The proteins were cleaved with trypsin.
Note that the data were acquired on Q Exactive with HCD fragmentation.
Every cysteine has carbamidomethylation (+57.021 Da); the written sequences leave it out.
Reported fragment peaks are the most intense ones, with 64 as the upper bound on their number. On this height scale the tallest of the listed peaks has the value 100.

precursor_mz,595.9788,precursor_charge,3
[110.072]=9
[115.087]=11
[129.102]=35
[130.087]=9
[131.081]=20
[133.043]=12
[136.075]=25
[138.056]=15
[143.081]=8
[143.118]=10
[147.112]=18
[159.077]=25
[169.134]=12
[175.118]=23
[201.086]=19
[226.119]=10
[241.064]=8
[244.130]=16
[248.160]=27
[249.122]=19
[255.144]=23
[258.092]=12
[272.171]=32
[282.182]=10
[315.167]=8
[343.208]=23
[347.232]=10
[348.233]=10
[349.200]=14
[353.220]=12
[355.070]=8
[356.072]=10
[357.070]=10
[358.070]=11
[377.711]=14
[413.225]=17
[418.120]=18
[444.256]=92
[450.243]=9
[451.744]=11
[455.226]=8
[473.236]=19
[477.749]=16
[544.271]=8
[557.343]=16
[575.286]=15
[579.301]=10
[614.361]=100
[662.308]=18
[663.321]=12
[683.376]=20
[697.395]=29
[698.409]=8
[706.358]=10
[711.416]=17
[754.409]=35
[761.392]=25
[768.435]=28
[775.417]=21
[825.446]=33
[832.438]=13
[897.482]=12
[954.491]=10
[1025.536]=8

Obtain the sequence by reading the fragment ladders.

The precursor sits at m/z 595.9788 with charge 3+, so the neutral mass is 1784.915 Da.

y ladder as read from the C-terminus, with water plus a proton (19.018) as the base:
y1 175.118: +156.100 = R
y2 272.171: +97.053 = P
y3 343.208: +71.037 = A
y4 444.256: +101.048 = T
y5 557.343: +113.087 = L/I
y6 614.361: +57.018 = G
y7 761.392: +147.031 = M(+15.99)
y8 832.438: +71.046 = A
From the last y ion up to MH+: 953.48 = a gap of unknown composition

The b ions, taken from the N-terminus, build up from a proton (1.007):
b2 159.077: +158.070 = maybe A + S, or G + T; order not shown
b ion 473.236: +314.159 = maybe K + W; order not shown
b ion 683.376: +210.140 = maybe L/I + P; order not shown
b ion 754.409: +71.033 = A
b ion 825.446: +71.037 = A
b ion 954.491: +129.045 = E
b ion 1025.536: +71.045 = A

That gives <158.070><314.159><210.140>AAEAM[+15.9949]GLTAPR; these steps do not settle the rest. L is written for L/I.

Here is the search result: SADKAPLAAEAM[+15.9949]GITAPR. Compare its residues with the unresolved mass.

SA weighs 158.069, for the gap of 158.070.
DKA weighs 314.159, for the gap of 314.159.
PL weighs 210.137, for the gap of 210.140.
Whole peptide: calculated 1784.909 Da, measured 1784.915.

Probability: 99%
Peak labels:
115.087: internal AA-CO
131.081: a2
143.081: internal AA
159.077: b2
175.118: y1
201.086: internal AE
244.130: internal DK
255.144: y2-NH3
272.171: y2
282.182: internal APL
315.167: internal ADK
343.208: y3
353.220: internal APLA
377.711: b8^2
413.225: b9^2
444.256: y4
455.226: b5-H2O
473.236: b5
477.749: b10^2
557.343: y5
614.361: y6
663.321: b14-NH3^2
683.376: b7
697.395: y7-CH4SO
754.409: b8
761.392: y7
768.435: y8-CH4SO
825.446: b9
832.438: y8
897.482: y9-CH4SO
954.491: b10
1025.536: b11